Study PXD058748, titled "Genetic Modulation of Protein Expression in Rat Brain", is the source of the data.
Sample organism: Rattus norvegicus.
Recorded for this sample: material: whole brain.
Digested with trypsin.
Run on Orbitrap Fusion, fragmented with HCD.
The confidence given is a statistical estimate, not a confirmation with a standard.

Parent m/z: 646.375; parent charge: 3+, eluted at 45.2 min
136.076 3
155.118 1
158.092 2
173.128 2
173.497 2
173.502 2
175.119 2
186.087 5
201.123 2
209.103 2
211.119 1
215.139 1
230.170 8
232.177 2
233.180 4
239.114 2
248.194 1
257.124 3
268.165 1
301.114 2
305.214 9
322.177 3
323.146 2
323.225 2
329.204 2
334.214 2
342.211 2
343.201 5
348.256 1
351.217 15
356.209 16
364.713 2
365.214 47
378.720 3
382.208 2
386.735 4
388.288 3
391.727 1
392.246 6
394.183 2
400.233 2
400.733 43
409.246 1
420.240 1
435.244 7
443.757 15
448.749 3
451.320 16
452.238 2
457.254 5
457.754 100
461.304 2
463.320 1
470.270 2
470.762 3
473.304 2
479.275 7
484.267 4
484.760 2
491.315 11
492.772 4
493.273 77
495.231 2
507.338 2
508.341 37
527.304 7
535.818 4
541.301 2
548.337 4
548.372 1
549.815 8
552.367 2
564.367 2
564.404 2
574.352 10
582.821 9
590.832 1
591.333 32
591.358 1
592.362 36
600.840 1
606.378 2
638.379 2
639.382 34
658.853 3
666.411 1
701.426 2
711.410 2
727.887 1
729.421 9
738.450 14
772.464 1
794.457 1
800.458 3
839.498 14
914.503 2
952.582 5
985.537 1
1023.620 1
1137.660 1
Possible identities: {"[+304.2071]-SVTHANALTVMGK[+304.2071]": 0.99}
Modifications: a TMTpro tag on the N-terminus and a TMTpro tag on K13 | Molecular formula: C72[13C]14H147N19[15N]4O24S | Intensity explained: 77% | Cleavages seen: 12 of 12 | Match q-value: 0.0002 | Precursor neutral mass: 1936.103 Da
Peak identities: y1+ = 451.320; y2+ = 508.341; y3+ = 639.382; y4+ = 738.450; y5+ = 839.498; y6+ = 952.582; y7+ = 1023.620; y8+ = 1137.660; b1+ = 392.246; b2+ = 491.315; b3+ = 592.362; b4+ = 729.421; b4++ = 365.214; b5+ = 800.458; b5++ = 400.733; b6+ = 914.503; b6++ = 457.754; b7+ = 985.537; b7++ = 493.273; b8++ = 549.815; b2-H2O+ = 473.304; b3-H2O+ = 574.352; b4-H2O+ = 711.410; b4-H2O++ = 356.209; b5-H2O++ = 391.727; b6-H2O++ = 448.749; b7-H2O++ = 484.267; b7-NH3++ = 484.760; b8-NH3++ = 541.301; b9-H2O++ = 591.333; a2+ = 463.320; a3+ = 564.367; a4+ = 701.426; a5+ = 772.464; int. AN-CO = 158.092; int. VT-CO = 173.128; int. AN = 186.087; int. VT = 201.123; int. HA = 209.103; int. TH-CO = 211.119; int. LT = 215.139; int. TH = 239.114; int. ANA = 257.124; int. HAN = 323.146; int. HANA = 394.183; cleaved tag = 305.214